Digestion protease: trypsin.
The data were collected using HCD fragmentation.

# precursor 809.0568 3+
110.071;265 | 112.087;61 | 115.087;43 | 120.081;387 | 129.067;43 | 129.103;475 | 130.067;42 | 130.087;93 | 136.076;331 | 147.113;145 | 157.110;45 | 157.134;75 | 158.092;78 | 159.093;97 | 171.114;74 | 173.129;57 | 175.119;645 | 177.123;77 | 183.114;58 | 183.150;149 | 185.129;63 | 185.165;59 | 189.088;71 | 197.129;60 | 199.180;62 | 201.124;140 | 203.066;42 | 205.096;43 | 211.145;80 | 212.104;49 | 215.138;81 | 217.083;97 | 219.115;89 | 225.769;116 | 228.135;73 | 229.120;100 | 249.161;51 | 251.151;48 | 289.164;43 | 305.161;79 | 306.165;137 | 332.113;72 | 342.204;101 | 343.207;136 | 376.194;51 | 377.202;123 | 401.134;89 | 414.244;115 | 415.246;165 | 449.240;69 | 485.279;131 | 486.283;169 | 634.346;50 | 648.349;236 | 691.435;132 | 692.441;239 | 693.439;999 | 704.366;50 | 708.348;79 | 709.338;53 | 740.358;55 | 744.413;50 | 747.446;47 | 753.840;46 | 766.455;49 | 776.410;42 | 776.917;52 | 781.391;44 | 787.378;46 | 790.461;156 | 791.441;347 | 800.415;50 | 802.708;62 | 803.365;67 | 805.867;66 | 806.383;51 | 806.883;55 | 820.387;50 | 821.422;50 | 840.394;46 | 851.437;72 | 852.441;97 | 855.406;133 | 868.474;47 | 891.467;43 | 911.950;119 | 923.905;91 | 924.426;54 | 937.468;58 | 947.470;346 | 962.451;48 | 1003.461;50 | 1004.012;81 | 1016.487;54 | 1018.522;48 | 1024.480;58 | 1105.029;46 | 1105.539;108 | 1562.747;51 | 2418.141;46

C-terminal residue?
Residue: arginine (R).

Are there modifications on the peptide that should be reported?
No, none.

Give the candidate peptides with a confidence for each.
{"TDDSIAIVWRDEGFGDYPVNR": "highly likely"}

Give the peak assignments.
175.119 → y1
120.081 → immonium F
947.470 → y16^2+
136.076 → immonium Y
648.349 → y5
855.406 → y14^2+
485.279 → y4
911.950 → y15^2+
1105.539 → y19^2+ 13C
217.083 → b2
159.093 → immonium W
401.134 → b4-H2O
1004.012 → y17^2+
158.092 → y1-NH3
332.113 → b3
189.088 → a2
803.365 → b14^2+
805.867 → y13^2+
112.087 → immonium R-NH3
1024.480 → y9
820.387 → y7
1105.029 → y19^2+
157.110 → y1-H2O
289.164 → y2

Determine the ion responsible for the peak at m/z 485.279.
That's y4 at m/z 485.279, in other words the last 4 residues (PVNR), charge 1+.